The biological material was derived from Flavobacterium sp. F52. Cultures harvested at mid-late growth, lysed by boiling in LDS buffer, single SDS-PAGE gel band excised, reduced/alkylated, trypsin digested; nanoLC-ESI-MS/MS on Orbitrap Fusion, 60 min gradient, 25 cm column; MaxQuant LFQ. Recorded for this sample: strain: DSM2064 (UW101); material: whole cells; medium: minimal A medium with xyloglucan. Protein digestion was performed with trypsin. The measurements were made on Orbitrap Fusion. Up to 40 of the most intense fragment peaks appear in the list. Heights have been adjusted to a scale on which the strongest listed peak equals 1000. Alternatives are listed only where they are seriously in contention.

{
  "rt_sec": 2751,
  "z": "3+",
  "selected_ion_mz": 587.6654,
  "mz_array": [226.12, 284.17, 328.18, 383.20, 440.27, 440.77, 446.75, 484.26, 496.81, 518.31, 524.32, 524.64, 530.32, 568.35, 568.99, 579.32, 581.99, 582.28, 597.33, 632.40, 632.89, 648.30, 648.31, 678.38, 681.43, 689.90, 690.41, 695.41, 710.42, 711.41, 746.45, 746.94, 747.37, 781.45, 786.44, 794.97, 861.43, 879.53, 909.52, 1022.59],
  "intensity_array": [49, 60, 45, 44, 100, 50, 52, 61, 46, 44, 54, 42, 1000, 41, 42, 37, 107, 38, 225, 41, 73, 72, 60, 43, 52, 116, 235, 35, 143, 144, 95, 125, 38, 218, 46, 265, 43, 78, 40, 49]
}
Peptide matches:
* GDPLDKIIQAILEAHK (confidence 99%)
Modifications: none | Intensity explained: 63% | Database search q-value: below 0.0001
What each peak is:
mz,ion
284.17,y2+
484.26,y4+
597.33,y5+
710.42,y6+
781.45,y7+
909.52,y8+
1022.59,y9+
568.35,y10++
632.40,y11++
689.90,y12++
746.45,y13++
794.97,y14++
530.32,y14+++
383.20,b4+
579.32,y5-H2O+
446.75,y8-NH3++
581.99,p-NH3+++